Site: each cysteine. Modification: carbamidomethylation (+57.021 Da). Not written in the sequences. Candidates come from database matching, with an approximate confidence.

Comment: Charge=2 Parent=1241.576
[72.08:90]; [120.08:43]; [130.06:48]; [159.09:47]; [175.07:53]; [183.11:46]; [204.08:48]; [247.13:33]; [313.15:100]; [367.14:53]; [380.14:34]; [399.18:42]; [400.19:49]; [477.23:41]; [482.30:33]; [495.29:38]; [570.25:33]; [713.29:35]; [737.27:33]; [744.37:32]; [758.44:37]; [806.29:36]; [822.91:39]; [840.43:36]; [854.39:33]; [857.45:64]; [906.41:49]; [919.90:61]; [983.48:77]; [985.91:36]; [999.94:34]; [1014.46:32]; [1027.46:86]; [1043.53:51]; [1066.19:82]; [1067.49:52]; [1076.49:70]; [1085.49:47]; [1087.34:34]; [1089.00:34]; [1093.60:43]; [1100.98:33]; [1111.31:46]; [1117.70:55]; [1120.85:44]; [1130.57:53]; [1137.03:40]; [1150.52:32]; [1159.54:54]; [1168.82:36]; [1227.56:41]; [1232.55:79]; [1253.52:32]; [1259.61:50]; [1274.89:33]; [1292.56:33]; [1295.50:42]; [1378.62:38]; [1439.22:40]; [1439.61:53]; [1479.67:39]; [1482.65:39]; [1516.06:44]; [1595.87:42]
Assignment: LKDTWNVWSEYGNMSSATVFF
Posterior probability: 75%
Observed mass: 2481.137 Da
Peak assignments:
* 313.15 = y2 +FF
* 1439.61 = y13
* 857.45 = b7
* 1043.53 = b8 +W
* 1130.57 = b9 +S
* 1259.61 = b10 +E
* 1479.67 = b12 +YG
* 906.41 = b15(2+) +NMS
* 1085.49 = b19(2+)
* 840.43 = b7-NH3
* 854.39 = b14-NH3(2+)
* 1027.46 = b18-NH3(2+)
* 1076.49 = b19-H2O(2+)
* 1150.52 = b20-NH3(2+)
* 1232.55 = parent-H2O(2+)
* 72.08 = imm. V
* 120.08 = imm. F
* 159.09 = imm. W

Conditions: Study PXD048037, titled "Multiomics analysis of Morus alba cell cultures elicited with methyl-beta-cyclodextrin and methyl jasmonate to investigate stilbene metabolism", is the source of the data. This one is from Morus alba. Protein cleavage by trypsin. Acquired on 6550 iFunnel Q-TOF LC/MS with CID.